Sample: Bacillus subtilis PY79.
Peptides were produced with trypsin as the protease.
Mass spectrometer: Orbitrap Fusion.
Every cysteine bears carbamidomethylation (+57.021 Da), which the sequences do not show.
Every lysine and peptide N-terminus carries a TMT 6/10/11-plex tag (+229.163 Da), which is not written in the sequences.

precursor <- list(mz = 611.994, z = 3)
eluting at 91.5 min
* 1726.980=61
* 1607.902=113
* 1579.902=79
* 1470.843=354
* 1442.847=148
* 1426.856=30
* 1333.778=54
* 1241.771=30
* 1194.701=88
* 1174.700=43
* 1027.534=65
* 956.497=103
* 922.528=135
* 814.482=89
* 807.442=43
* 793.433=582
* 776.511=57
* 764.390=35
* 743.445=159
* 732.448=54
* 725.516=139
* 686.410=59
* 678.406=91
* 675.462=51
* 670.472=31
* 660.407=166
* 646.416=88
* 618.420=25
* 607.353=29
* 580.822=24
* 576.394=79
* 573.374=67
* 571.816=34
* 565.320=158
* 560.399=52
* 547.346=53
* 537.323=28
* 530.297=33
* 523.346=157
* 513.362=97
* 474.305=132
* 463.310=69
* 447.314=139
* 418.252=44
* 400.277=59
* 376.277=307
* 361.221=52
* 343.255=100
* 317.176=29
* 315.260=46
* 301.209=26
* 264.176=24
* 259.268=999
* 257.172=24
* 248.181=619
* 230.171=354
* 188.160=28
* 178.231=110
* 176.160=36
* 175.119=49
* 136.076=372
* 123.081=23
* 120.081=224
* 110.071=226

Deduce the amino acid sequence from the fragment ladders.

Precursor m/z 611.994 at 3+ works out to 1832.960 Da neutral mass.

y ladder (C-terminus first), start = water + proton (19.018):
y1 175.119: +156.101 = R
y3 361.221: +186.102 = a gap consistent with S + V
y4 474.305: +113.084 = L/I
y5 573.374: +99.069 = V
y6 660.407: +87.033 = S
y7 807.442: +147.035 = M(+15.99)
The last y ion falls 1026.53 short of MH+, which corresponds to a gap of unknown composition

b-ion series, N-terminus onward, starting at 1.007 (a proton):
b2 418.252: +417.245 = a gap consistent with G + M, or S + T, after taking off the terminal +229.16
b3 565.320: +147.068 = F
b4 678.406: +113.086 = L/I
b5 793.433: +115.027 = D
b6 956.497: +163.064 = Y
b7 1027.534: +71.037 = A

Result: [gap 417.245]FLDYAM[Oxidation]SVL[gap 186.102]R, incomplete where a mass is shown. Read L as L or I.

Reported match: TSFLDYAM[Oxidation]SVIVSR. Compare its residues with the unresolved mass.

Gap 417.245 -> [TMT6plex]-TS (417.243)
Gap 186.102 -> VS (186.100)
The whole peptide comes to 1832.955 Da, against 1832.960 measured.

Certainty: 99%
Interpreted peaks:
* 793.433 = b5
* 136.076 = imm(Y)
* 230.171 = whole tag
* 120.081 = imm(F)
* 660.407 = y6
* 743.445 = y7-CH4SO
* 565.320 = b3
* 474.305 = y4
* 956.497 = b6
* 678.406 = b4
* 814.482 = y8-CH4SO
* 573.374 = y5
* 1027.534 = b7
* 361.221 = y3
* 175.119 = y1
* 418.252 = b2
* 807.442 = y7
* 537.323 = a3
Another precursor seems to contribute: IFGVFEHTVLSK, charge 3, m/z 612.37; its peaks: y1 376.277, y2 463.310, b3 547.346, y3 576.394, b4 646.416, y4 675.462, y5 776.511, b6 922.528